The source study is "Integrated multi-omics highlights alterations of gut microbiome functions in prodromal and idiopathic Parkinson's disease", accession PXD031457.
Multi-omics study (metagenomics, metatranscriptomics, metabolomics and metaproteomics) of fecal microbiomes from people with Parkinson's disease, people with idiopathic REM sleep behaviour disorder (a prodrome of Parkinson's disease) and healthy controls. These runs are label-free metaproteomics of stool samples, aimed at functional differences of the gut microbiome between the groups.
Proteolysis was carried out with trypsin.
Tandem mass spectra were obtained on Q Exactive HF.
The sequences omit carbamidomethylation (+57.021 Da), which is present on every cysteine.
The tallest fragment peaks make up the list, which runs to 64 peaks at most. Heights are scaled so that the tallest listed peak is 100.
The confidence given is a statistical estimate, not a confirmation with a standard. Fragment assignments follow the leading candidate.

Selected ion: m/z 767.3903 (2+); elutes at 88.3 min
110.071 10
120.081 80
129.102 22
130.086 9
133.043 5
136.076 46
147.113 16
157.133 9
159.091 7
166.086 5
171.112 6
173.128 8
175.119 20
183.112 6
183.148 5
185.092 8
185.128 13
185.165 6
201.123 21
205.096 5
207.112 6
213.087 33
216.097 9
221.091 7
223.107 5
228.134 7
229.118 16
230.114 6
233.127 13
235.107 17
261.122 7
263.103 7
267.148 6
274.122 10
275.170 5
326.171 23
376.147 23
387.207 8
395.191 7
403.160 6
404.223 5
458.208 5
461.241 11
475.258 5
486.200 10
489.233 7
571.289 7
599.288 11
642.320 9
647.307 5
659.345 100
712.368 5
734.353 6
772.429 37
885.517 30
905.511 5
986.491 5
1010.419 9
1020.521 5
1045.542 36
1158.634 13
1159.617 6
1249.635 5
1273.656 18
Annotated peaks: 175.119: y1 +R, 404.223: y3 +QT, 475.258: y4 +A, 659.345: y6 +PS, 772.429: y7 +L, 885.517: y8 +L, 1045.542: y9 +C, 1158.634: y10 +L, 1273.656: y11 +D, 261.122: b2 +YP, 376.147: b3 +D, 489.233: b4 +L, 642.320: y6-NH3, 233.127: a2, 461.241: a4, 185.092: PS internal, 201.123: DL-CO internal, 213.087: PD internal, 229.118: DL internal, 230.114: QT internal, 274.122: LC internal, 326.171: PDL internal, 387.207: LCL internal, 486.200: PDLC internal, 599.288: PDLCL internal, 712.368: PDLCLL internal, 133.043: immonium C(cam), 136.076: immonium Y
Ranked matches:
1) YPDLCLLPSAQTR	99%
Modifications: only the fixed ones | Formula: C67H108N18O21S | Calculated mass: 1532.7657 Da | Share of listed intensity explained: 61% | Stretches of unproven order: Y1-P2, P8-S9, Q11-T12